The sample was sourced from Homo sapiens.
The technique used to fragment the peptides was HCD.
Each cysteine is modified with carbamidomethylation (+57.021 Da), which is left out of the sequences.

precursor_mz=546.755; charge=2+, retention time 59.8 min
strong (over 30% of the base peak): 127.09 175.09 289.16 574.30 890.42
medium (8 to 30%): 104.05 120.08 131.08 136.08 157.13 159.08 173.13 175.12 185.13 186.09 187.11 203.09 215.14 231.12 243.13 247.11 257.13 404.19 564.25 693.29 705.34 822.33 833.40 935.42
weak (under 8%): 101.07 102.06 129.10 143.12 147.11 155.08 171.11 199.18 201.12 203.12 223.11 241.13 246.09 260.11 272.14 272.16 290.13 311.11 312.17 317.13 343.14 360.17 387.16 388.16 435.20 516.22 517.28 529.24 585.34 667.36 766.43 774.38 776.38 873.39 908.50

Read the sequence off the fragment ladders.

The neutral mass is 1091.495 Da for the 2+ precursor at m/z 546.755.

Reading the y ions from the C-terminus, with water plus a proton (19.018) as the start:
y1 175.12: +156.10 = R
y2 289.16: +114.04 = N
y3 404.19: +115.03 = a gap consistent with D
y4 517.28: +113.09 = L/I
y5 574.30: +57.02 = G
y6 705.34: +131.04 = M
y7 776.38: +71.04 = A
y8 833.40: +57.02 = G
y9 890.42: +57.02 = G
Interval from the last y ion to the full peptide (MH+): 202.08 = a gap, perhaps A + M, or T + T

b series, reading in from the N-terminus, initial value a proton (1.007):
b2 203.09: +202.08 = a gap, perhaps A + M, or T + T
b3 260.11: +57.02 = G
b4 317.13: +57.02 = G
b5 388.16: +71.03 = A

These singly charged ions give only part of the sequence: {202.08}GGAMGL{115.03}NR. L = Leu or Ile.

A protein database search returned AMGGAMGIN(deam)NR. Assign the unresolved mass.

202.08 = AM (calculated 202.078)
115.03 = N(deam) (calculated 115.027)
Calculated mass 1091.485 Da; observed 1091.495 Da.

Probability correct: 99%
Explained peaks: 289.16 is y2; 890.42 is y9; 175.09 is a2; 574.30 is y5; 705.34 is y6; 404.19 is y3; 175.12 is y1; 203.09 is b2; 104.05 is imm M; 833.40 is y8; 186.09 is GGA internal; 272.14 is y2-NH3; 776.38 is y7; 317.13 is b4; 388.16 is b5; 143.12 is GI-CO internal; 171.11 is GI internal; 517.28 is y4; 246.09 is MGG internal; 260.11 is b3; 873.39 is y9-NH3; 387.16 is y3-NH3; 360.17 is a5